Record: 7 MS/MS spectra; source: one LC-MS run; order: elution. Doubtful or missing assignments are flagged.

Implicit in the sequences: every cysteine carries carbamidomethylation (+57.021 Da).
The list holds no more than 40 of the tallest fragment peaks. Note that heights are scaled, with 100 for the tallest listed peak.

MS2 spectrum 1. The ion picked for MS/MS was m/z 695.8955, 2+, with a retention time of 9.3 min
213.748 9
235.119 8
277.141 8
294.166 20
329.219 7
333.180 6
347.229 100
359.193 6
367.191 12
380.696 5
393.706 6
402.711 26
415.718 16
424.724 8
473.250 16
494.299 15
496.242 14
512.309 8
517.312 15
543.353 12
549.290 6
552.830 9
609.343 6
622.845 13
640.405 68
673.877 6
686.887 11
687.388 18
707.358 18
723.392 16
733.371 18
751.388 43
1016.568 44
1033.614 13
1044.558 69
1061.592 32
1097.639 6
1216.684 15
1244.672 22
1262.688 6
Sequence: RHPTGTTPPVK(+72.02)K
Posterior probability: 0.75
Also possible: something else (confidence 0.25)
Assigned peaks: {"235.119": "internal-HP", "277.141": "b2-17", "294.166": "b2", "329.219": "y2-18", "347.229": "y2", "367.191": "b7-18(2+)", "415.718": "b8-18(2+)", "424.724": "b8(2+)", "473.250": "b9(2+)", "494.299": "internal-PPVK(+72.02)", "543.353": "y4", "549.290": "b5", "622.845": "b11(2+)", "640.405": "y5", "686.887": "p-18(2+)", "687.388": "p-17(2+)", "723.392": "a7", "733.371": "b7-18", "751.388": "b7", "1016.568": "a10", "1044.558": "b10", "1097.639": "y10", "1216.684": "y11-18", "1244.672": "b11"}

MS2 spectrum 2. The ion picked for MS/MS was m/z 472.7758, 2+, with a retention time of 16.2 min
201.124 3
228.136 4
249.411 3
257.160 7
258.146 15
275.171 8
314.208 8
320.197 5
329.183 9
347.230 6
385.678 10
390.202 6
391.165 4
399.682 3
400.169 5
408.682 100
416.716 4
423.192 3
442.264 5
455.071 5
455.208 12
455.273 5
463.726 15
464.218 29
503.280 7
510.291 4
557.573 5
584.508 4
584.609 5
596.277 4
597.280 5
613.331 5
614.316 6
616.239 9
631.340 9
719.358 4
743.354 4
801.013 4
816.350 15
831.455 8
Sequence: LK(+72.02)QLDQK
Posterior probability: 0.90
Also possible: none in contention
Elemental formula: C41H73N11O14
Protein match: Protein PRRC2B (PRRC2B, Q5JSZ5)
Assigned peaks: {"257.160": "y2-18", "258.146": "y2-17", "275.171": "y2", "314.208": "b2", "390.202": "y3", "442.264": "b3", "503.280": "y4", "613.331": "y5-18", "614.316": "y5-17", "631.340": "y5", "831.455": "y6"}

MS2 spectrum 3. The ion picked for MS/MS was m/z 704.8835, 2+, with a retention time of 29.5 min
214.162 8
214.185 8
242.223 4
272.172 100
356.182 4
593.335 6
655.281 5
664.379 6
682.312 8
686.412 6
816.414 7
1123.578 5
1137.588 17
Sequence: SVVGLHAASK(+72.02)DPR
Posterior probability: 0.40
Also possible: something else (confidence 0.60)
Assigned peaks: {"272.172": "y2", "593.335": "b6", "664.379": "b7", "816.414": "y7", "1123.578": "y10", "1137.588": "b11"}

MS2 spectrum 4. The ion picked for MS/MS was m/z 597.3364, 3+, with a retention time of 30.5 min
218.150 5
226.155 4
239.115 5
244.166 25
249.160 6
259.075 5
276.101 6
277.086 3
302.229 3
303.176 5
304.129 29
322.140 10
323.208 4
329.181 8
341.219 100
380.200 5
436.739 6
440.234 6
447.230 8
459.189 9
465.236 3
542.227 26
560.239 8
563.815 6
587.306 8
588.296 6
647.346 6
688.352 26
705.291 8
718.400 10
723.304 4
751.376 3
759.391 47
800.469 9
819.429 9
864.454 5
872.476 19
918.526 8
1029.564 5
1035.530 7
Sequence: THSKPLPPLTAK(+72.02)SAGGR
Posterior probability: 0.40
Also possible: something else (confidence 0.60)
Assigned peaks: {"239.115": "b2", "447.230": "y5", "563.815": "y11(2+)", "647.346": "y6", "819.429": "y8", "1029.564": "y10"}

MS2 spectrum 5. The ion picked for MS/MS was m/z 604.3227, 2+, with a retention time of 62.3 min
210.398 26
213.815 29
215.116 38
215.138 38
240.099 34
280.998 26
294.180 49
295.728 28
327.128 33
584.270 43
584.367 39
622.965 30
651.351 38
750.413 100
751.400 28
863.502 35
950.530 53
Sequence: EQSIVEK(+72.02)FR
Posterior probability: 0.85
Also possible: something else (confidence 0.15)
Elemental formula: C53H86N14O18
Protein match: N(6)-adenosine-methyltransferase catalytic subunit METTL3 (METTL3, Q86U44)
Assigned peaks: {"240.099": "b2-18", "327.128": "b3-18", "651.351": "y4", "750.413": "y5", "863.502": "y6", "950.530": "y7"}

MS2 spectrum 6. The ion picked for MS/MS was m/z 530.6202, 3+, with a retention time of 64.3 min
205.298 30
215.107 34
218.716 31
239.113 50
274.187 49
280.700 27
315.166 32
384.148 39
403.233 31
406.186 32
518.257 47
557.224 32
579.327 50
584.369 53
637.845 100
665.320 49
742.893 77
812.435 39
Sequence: NK(+72.02)VRPGSLFDEVR with an M+1 precursor
Posterior probability: 0.40
Also possible: something else (confidence 0.60)
Assigned peaks: {"274.187": "y2", "315.166": "b2", "403.233": "y3", "518.257": "y4", "637.845": "y11(2+)", "665.320": "y5"}

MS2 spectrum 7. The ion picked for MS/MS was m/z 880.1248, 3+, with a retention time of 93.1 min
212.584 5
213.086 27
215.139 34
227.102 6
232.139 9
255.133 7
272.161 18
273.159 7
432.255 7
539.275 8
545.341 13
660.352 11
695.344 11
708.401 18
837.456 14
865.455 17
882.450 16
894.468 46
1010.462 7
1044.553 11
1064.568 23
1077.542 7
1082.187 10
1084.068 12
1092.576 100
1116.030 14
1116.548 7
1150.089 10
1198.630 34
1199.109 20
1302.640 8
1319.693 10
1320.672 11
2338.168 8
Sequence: ELPDPSQRPLGEPSAGLGEYLK(+72.02)GR
Posterior probability: 0.40
Also possible: something else (confidence 0.60)
Assigned peaks: {"213.086": "internal-PD", "215.139": "a2", "227.102": "internal-EP", "232.139": "y2", "432.255": "y3", "545.341": "y4", "660.352": "y12(2+)", "708.401": "y5", "837.456": "y6", "894.468": "y7", "1064.568": "y9", "1084.068": "y20-17(2+)", "1092.576": "y20(2+)", "1116.548": "b10-17", "1150.089": "y21(2+)", "1198.630": "y22(2+)", "1302.640": "b12-17", "1319.693": "y12"}

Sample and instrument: Material from Homo sapiens was analysed. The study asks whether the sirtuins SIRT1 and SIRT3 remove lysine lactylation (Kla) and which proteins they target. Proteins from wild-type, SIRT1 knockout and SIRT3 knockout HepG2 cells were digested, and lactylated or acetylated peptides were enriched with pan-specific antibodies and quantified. HepG2 cell lysates were digested in solution with trypsin. Peptides were enriched with pan anti-Kla or pan anti-Kac antibody beads in NETN buffer, eluted with 0.1% TFA, and analysed label-free on a Q Exactive HF. The sample: strain: HepG2; material: cells; health: hepatoblastoma; genotype: SIRT1 knockout; extract: lysine lactylation peptide enrichment (pan anti-Kla). For digestion, trypsin was used. Acquisition details: instrument Q Exactive HF, fragmentation HCD.